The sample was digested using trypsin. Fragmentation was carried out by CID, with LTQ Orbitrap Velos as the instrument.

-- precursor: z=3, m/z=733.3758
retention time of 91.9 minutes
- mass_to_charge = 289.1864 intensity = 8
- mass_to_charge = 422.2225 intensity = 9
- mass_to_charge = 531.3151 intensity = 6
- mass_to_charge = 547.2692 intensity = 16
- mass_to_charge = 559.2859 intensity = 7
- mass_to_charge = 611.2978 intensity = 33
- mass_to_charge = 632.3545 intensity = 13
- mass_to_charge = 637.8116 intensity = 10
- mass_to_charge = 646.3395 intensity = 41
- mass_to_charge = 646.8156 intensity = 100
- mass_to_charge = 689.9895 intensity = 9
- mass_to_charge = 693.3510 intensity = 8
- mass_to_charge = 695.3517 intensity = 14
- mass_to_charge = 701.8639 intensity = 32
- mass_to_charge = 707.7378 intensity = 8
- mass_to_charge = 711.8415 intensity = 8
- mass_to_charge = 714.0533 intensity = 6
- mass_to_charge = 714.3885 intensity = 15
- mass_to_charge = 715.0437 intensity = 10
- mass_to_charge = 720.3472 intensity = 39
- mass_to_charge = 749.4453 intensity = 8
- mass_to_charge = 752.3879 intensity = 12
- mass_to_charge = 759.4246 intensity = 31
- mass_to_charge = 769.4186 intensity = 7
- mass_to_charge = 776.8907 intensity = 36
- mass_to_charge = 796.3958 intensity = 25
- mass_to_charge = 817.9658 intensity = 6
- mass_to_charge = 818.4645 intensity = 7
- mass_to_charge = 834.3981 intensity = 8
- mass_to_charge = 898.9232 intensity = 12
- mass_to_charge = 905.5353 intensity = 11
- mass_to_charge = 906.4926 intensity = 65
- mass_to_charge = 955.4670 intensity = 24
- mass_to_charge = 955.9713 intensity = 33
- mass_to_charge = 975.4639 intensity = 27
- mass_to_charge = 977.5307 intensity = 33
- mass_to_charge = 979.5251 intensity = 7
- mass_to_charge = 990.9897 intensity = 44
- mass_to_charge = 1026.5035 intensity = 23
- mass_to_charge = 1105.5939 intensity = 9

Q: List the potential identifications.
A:
#1 FREYVTPEAQAFLDEIAAK (confident)

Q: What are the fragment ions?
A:
mz,ion
289.1864,y3
531.3151,y5
547.2692,b9(2+)
611.2978,b10(2+)
637.8116,b11-H2O(2+)
646.3395,y6
646.8156,b11(2+)
693.3510,y13-NH3(2+)
695.3517,b5
701.8639,y13(2+)
711.8415,b12-NH3(2+)
720.3472,b12(2+)
752.3879,y14(2+)
759.4246,y7
776.8907,b13(2+)
796.3958,b6
834.3981,b14(2+)
898.9232,b15(2+)
906.4926,y8
955.4670,b16(2+)
955.9713,b16(2+) iso1
977.5307,y9
990.9897,b17(2+)
1026.5035,b18(2+)
1105.5939,y10

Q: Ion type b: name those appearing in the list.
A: b5, b6, b9, b10, b11, b12, b13, b14, b15, b16, b17 and b18.